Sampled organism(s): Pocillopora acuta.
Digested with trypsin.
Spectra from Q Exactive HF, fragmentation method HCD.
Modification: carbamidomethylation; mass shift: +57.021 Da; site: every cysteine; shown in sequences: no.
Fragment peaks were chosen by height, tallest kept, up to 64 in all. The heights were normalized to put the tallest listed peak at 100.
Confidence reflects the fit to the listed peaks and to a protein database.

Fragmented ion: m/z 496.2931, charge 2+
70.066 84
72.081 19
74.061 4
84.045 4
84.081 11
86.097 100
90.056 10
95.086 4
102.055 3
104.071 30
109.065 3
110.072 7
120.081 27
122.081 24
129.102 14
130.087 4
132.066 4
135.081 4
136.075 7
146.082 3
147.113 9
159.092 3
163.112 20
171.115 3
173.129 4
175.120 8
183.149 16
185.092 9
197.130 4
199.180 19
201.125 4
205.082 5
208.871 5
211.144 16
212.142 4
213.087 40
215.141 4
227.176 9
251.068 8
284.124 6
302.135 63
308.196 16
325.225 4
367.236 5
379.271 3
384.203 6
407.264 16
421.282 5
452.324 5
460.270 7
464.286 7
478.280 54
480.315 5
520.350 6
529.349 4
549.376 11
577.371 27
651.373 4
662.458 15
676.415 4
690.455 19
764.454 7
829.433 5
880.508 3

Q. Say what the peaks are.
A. 147.113 -> y(1)+; 651.373 -> y(5)+; 764.454 -> y(6)+; 478.280 -> b(4)+; 129.102 -> y(1)-H2O+; 130.087 -> y(1)-NH3+; 460.270 -> b(4)-H2O+; 70.066 -> immonium P; 84.081 -> immonium K-NH3; 86.097 -> immonium L/I; 110.072 -> immonium H

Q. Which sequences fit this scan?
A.
* NILHPRNK | 95%

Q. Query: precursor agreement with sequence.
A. The deviation from the calculated m/z of 496.2934 is -0.7 ppm.